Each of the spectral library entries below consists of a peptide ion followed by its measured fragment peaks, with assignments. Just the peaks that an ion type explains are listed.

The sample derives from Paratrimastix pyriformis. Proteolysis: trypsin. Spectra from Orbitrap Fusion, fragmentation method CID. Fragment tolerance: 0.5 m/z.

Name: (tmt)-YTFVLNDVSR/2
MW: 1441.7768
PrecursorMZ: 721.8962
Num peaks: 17
361.3 583 y3
365.3 97 a1
393.2 234 b1
494.3 113 b2
590.5 166 y5
623.3 126 b3-H2O
641.4 223 b3
703.4 197 y6
713.0 829 precursor-H2O++
740.4 334 b4
802.4 118 y7
853.6 188 b5
949.7 253 y8
1050.6 468 y9
1082.7 999 b7
1181.8 162 b8
1268.8 100 b9
Confidence in the match: 0.99

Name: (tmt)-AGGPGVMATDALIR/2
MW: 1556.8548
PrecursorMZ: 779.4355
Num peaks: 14
301.3 103 b1
358.3 115 b2
415.3 170 b3
472.4 999 y4
569.3 110 b5
640.4 122 a6
668.4 321 b6
799.4 134 b7
870.5 73 b8
890.5 152 y8
1086.6 620 b10
1143.7 100 y11
1157.7 69 b11
1257.9 114 y13
Confidence in the match: 0.99

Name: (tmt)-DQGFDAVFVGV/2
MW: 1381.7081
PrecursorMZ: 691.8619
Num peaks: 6
274.2 161 y3
421.2 455 y4
682.8 512 precursor-H2O++
962.6 999 b7
963.8 49 b7 iso1
1109.6 554 b8
Confidence in the match: 0.99